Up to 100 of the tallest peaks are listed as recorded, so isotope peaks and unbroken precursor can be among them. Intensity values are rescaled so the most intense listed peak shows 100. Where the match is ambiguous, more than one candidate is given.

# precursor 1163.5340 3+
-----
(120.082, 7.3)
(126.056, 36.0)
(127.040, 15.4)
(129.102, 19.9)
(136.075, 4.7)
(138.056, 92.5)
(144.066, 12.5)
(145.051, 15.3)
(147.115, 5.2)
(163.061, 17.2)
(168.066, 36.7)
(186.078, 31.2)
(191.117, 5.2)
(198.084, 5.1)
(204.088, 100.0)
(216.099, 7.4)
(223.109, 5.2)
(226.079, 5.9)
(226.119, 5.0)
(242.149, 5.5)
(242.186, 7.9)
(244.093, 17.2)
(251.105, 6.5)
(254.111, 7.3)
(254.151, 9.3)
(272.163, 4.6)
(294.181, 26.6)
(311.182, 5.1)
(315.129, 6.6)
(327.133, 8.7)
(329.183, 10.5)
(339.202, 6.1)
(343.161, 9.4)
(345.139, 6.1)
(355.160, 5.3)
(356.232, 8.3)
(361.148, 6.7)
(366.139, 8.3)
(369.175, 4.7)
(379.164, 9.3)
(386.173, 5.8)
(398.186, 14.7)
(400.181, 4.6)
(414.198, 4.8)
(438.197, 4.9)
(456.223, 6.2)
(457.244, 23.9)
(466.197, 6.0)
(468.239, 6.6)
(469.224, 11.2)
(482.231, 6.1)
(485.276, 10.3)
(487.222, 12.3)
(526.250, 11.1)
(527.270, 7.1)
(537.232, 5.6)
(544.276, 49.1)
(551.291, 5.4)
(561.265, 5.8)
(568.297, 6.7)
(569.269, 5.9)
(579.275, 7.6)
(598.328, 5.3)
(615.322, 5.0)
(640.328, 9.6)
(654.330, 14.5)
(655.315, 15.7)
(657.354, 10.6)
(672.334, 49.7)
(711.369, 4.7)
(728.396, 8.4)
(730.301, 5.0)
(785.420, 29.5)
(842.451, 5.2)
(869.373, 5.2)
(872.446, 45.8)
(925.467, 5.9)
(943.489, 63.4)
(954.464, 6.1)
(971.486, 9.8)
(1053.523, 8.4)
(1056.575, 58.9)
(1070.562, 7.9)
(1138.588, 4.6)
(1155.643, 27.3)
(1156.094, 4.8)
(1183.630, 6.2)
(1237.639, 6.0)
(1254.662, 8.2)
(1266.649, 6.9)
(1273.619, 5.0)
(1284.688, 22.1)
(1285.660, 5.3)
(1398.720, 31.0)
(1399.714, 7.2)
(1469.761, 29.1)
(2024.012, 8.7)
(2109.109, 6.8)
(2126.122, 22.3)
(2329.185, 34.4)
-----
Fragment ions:
m/z 120.082: F immonium
m/z 129.102: y1-H2O
m/z 136.075: Y immonium
m/z 138.056: ox HexNAc fragment
m/z 144.066: ox HexNAc fragment
m/z 147.115: y1
m/z 168.066: ox HexNAc-2H2O
m/z 186.078: ox HexNAc-H2O
m/z 204.088: ox HexNAc
m/z 216.099: int. QS
m/z 223.109: int. SY-CO
m/z 242.149: int. IQ
m/z 242.186: b2
m/z 244.093: int. NE
m/z 251.105: int. SY
m/z 254.151: int. LAS-H2O
m/z 272.163: int. LAS
m/z 294.181: y2
m/z 315.129: int. ANE
m/z 327.133: int. NET-H2O
m/z 329.183: b6++
m/z 339.202: b3-NH3
m/z 343.161: int. NEV
m/z 345.139: int. NET
m/z 356.232: b3
m/z 361.148: int. QSY-H2O
m/z 366.139: ox HexHexNAc
m/z 379.164: int. QSY
m/z 414.198: int. ANEV
m/z 457.244: y3
m/z 468.239: b4-NH3
m/z 485.276: b4
m/z 527.270: b10-NH3++
m/z 544.276: y4
m/z 640.328: b6-NH3
m/z 654.330: y5-H2O
m/z 655.315: y5-NH3
m/z 657.354: b6
m/z 672.334: y5
m/z 711.369: b7-NH3
m/z 728.396: b7
m/z 785.420: y6
m/z 842.451: b8
m/z 872.446: y7
m/z 925.467: y8-H2O
m/z 943.489: y8
m/z 954.464: b9-NH3
m/z 971.486: b9
m/z 1053.523: b10-NH3
m/z 1056.575: y9
m/z 1070.562: b10
m/z 1155.643: y10
m/z 1183.630: b11
m/z 1237.639: b12-NH3
m/z 1254.662: b12
m/z 1266.649: y11-H2O
m/z 1284.688: y11
m/z 1398.720: y12
m/z 1399.714: y12 iso1
m/z 1469.761: y13
m/z 2126.122: Y0
m/z 2329.185: Y1
Best candidate: LKNETAANEVLASIQSYFK with an N-glycan of about 1362 Da, composition not settled - 90%
Neutral mass: 3487.580 Da

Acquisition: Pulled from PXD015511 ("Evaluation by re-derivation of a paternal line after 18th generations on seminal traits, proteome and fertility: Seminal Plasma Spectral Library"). Organism of origin: Oryctolagus cuniculus. Experimental condition: strain: paternal line R; material: seminal plasma; extract: 1D SDS-PAGE gel slices, in-gel trypsin digest. Proteins were cut into peptides with trypsin. Spectra were acquired on TripleTOF 5600.